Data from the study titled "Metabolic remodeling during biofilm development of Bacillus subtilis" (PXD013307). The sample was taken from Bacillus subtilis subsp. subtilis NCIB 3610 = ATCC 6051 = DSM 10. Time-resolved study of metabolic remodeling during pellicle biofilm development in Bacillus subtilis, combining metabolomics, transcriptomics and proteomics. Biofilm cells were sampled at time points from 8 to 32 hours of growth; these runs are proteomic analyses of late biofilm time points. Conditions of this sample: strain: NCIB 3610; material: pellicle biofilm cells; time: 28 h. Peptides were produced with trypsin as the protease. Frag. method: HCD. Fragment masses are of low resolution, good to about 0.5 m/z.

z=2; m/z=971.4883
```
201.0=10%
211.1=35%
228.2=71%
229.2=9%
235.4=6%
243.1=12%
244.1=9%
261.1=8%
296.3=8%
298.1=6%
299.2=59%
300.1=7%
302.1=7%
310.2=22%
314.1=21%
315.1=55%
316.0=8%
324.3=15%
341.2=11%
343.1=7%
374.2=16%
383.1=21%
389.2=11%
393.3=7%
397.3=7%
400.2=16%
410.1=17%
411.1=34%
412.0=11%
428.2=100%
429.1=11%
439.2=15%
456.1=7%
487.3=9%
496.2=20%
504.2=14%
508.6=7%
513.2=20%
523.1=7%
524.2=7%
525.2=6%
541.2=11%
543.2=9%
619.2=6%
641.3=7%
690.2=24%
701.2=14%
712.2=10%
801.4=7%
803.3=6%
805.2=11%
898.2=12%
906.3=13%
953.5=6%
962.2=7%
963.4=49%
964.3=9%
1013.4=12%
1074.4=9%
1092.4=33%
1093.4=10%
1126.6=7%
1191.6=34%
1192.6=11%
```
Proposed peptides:
* INAELPIVEGTDADDLEK (0.99)
Molecular formula: C83H136N20O33 | Theoretical neutral mass: 1940.9579 Da | Intensity explained: 60% | Cleavages seen: 13 of 17 | Protein match: Sortase D (srtD, P54603) | Species: Bacillus subtilis
Annotation: 428.2: b4 | 228.2: b2 | 299.2: b3 | 963.4: y9 | 211.1: b2-NH3 | 411.1: b4-NH3 | 1191.6: y11 | 1092.4: y10 | 690.2: y6 | 513.2: a5 | 410.1: b4-H2O | 400.2: a4 | 701.2: y13²⁺ | 504.2: y4 | 906.3: y8 | 805.2: y7 | 412.0: b4-NH3 13C | 429.1: b4 13C | 389.2: y3 | 1192.6: y11 13C | 541.2: b5 | 1093.4: y10 13C | 1074.4: y10-H2O | 964.3: y9 13C | 523.1: b5-H2O | 619.2: y5